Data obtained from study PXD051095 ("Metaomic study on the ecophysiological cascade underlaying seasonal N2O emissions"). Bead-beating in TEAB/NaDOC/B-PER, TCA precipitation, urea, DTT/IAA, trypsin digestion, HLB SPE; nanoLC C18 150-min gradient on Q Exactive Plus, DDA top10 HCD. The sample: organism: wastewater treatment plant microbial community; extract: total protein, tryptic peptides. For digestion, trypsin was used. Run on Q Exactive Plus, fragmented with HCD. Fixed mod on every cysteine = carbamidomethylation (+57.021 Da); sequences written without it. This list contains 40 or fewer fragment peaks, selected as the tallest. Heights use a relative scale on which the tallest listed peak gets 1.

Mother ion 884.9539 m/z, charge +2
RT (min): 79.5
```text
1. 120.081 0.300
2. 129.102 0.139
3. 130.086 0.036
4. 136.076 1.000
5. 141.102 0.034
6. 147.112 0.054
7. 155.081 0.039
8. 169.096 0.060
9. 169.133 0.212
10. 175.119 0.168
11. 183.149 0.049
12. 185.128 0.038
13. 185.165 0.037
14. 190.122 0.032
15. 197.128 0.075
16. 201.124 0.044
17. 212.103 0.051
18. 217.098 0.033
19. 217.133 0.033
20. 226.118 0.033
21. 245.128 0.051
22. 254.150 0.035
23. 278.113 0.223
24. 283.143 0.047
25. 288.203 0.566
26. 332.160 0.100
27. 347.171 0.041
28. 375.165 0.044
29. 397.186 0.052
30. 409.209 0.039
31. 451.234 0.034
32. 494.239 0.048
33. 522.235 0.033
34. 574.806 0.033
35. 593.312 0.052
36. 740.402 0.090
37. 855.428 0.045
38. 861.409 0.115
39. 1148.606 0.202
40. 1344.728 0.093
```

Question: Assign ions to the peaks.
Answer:
175.119: y1 +R
288.203: y2 +I
740.402: y6
855.428: y7 +D
1148.606: y10 +PPV
574.806: y10^2
1344.728: y12 +PV
278.113: b3 +GGY
522.235: b5 +FP
494.239: a5
169.133: internal-PV-CO
197.128: internal-PV
201.124: internal-SL
217.133: internal-FP-CO
245.128: internal-FP
409.209: internal-PPVD
120.081: imm(F)
136.076: imm(Y)

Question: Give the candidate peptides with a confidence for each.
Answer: GGYFPVPPVDSLHDIR [confident, 99%]

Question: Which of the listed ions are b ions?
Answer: b3 and b5.

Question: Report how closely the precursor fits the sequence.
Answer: Theoretical m/z = 884.9545, thus error = -0.7 ppm.

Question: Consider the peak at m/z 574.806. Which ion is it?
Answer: The peak at m/z 574.806 belongs to y10^2, i.e. the last 10 residues (PPVDSLHDIR), charge 2+.